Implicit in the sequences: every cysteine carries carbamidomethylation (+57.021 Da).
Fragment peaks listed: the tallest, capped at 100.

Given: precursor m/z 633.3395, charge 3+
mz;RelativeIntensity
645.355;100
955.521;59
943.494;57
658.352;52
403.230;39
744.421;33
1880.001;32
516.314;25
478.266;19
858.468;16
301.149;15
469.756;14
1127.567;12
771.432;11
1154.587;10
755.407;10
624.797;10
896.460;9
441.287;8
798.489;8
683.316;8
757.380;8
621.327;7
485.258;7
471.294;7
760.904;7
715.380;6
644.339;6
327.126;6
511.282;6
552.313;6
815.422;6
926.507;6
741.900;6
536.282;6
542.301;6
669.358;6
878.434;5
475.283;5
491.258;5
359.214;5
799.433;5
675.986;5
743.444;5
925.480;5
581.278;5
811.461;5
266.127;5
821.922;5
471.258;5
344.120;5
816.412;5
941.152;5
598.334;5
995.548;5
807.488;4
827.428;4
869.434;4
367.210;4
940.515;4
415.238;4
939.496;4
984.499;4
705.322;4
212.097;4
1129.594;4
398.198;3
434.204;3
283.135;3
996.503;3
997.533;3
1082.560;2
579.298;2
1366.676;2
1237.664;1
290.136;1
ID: DGKPLFLGDPNVELLDR, probability 99%
Modified residues: none | Elemental formula: C85H136N22O27 | Theoretical neutral mass: 1896.9945 Da | Mass error: +1.1 ppm | Explained intensity: 63% | Bonds covered: 11 of 16 | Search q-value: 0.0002 | Source protein: Hemicentin-1 (HMCN1, Q96RW7) | Location: 1490-1506 | Protein's organism: Homo sapiens
Matched peaks: 283.135 is b3-18, 301.149 is b3, 398.198 is b4, 403.230 is y3, 469.756 is y8-17^2, 471.294 is internal-PLFL, 478.266 is y8^2, 511.282 is b5, 516.314 is y4, 645.355 is y5, 658.352 is b6, 741.900 is y13-18^2, 743.444 is a7, 744.421 is y6, 771.432 is b7, 799.433 is y14^2, 858.468 is y7, 925.480 is b9-18, 943.494 is b9, 955.521 is y8, 1127.567 is y10, 1154.587 is b11

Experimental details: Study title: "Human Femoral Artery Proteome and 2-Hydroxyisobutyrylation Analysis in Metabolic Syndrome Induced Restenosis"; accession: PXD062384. Source species: Homo sapiens. Protease: trypsin. MS used: timsTOF Pro. Peaks come from MaxQuant's processed lists, in which most multiply charged fragments are given as 1+.